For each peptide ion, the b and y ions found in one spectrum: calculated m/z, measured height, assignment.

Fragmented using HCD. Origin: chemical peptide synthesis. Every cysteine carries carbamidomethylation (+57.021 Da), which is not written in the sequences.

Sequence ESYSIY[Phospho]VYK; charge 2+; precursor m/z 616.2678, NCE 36
147.11	30	y1
217.08	15	b2
310.18	66	y2
383.18	2	y5++
409.24	31	y3
652.27	100	y4
765.36	39	y5
852.39	85	y6
1015.45	10	y7
1102.49	2	y8

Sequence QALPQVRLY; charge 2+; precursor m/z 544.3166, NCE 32
200.10	16	b2
313.19	19	b3
388.23	36	y6++
444.77	2	y7++
451.27	5	y3
453.78	1	b8++
550.33	8	y4
678.39	10	y5
775.45	100	y6
888.53	19	y7
959.57	5	y8

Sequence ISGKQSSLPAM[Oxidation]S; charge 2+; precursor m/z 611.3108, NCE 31
201.12	10	b2
253.09	42	y2
324.12	13	y3
386.24	4	b4
421.18	100	y4
449.75	4	b9++
485.27	12	b10++
514.30	4	b5
534.26	8	y5
601.33	15	b6
688.36	18	b7
801.45	57	b8
969.54	13	b10
1021.50	6	y10
1108.53	8	y11

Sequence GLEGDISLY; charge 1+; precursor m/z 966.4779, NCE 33
171.11	47	b2
182.08	9	y1
295.17	16	y2
300.16	41	b3
357.18	11	b4
382.20	7	y3
472.20	100	b5
585.29	36	b6
672.32	33	b7
785.40	7	b8

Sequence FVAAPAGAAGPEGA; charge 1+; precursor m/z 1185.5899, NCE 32
247.14	39	b2
318.18	80	b3
373.17	84	y4
389.22	21	b4
430.19	77	y5
501.23	36	y6
572.27	19	y7
614.33	38	b7
629.29	12	y8
685.37	12	b8
756.40	13	b9
797.38	100	y10
868.42	22	y11

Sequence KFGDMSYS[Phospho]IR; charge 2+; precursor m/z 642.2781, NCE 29
175.12	79	y1
276.17	36	b2
288.20	100	y2
448.22	50	b4
579.26	36	b5
705.30	18	y5
836.34	32	y6
1008.39	46	y8
1155.45	36	y9

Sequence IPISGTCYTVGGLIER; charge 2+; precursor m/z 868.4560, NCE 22
175.12	8	y1
211.14	21	b2
304.16	3	y2
324.23	14	b3
411.26	9	b4
417.25	2	y3
468.28	2	b5
569.33	2	b6
587.35	5	y5
644.37	19	y6
729.36	5	b7
743.44	8	y7
763.39	8	y14++
811.91	100	y15++
844.49	11	y8
993.47	2	b9
1007.55	12	y9
1092.54	7	b10
1149.56	2	b11
1167.58	12	y10
1268.63	5	y11
1325.65	17	y12
1412.68	38	y13
1432.75	3	b14
1525.77	13	y14

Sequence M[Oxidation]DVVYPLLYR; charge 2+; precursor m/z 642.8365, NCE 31
175.12	7	y1
263.07	55	b2
331.21	3	y5++
338.18	5	y2
362.14	96	b3
412.74	2	y6++
451.27	3	y3
461.21	14	b4
564.35	3	y4
624.27	2	b5
661.40	85	y5
824.47	95	y6
923.53	100	y7
1022.60	25	y8
1137.63	10	y9

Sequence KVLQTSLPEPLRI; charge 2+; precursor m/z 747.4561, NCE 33
132.10	10	y1
228.17	17	b2
288.20	6	y2
341.25	10	b3
498.34	39	y4
724.44	100	y6
770.48	14	b7
837.52	10	y7
924.55	42	y8
996.57	7	b9
1025.60	58	y9
1153.66	44	y10
1266.74	57	y11
1365.81	10	y12

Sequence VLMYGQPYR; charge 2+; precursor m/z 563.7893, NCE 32
175.12	6	y1
213.16	56	b2
344.20	6	b3
392.19	1	y6++
435.24	21	y3
563.29	7	y4
620.32	54	y5
783.38	74	y6
914.42	100	y7
1027.50	11	y8